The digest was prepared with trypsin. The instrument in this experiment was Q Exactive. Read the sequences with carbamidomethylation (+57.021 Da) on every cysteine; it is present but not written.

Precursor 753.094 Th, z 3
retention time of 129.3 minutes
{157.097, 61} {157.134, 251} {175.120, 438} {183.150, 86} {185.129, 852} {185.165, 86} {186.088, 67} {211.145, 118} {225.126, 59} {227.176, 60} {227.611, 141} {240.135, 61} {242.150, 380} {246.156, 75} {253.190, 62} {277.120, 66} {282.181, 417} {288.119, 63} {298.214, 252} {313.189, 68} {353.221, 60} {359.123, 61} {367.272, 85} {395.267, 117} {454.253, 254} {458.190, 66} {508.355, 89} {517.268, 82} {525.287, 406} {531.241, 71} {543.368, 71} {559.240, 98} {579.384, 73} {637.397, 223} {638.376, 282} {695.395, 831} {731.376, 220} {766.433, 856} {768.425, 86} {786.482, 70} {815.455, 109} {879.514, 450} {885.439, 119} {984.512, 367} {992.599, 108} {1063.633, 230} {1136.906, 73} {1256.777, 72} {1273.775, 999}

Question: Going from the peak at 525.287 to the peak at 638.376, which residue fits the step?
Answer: Subtraction gives 113.089, which matches the residue mass of leucine or isoleucine (L/I) (113.084).

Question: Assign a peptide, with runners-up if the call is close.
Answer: {"IALQTDADGVPLALLAGLAAHAR": "confident"}

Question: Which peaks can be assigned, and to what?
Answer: 175.120 (y1); 246.156 (y2); 454.253 (y4); 525.287 (y5); 638.376 (y6); 695.395 (y7); 766.433 (y8); 879.514 (y9); 992.599 (y10); 1063.633 (y11); 1273.775 (y13); 637.397 (y13^2); 185.129 (b2); 298.214 (b3); 885.439 (b9); 984.512 (b10); 157.134 (a2); 157.097 (internal GV); 183.150 (internal PL-CO); 211.145 (internal PL); 227.176 (internal LL); 242.150 (internal LQ); 282.181 (internal PLA); 288.119 (internal TDA); 313.189 (internal ALQ); 359.123 (internal DADG); 395.267 (internal PLAL); 579.384 (internal PLALLA)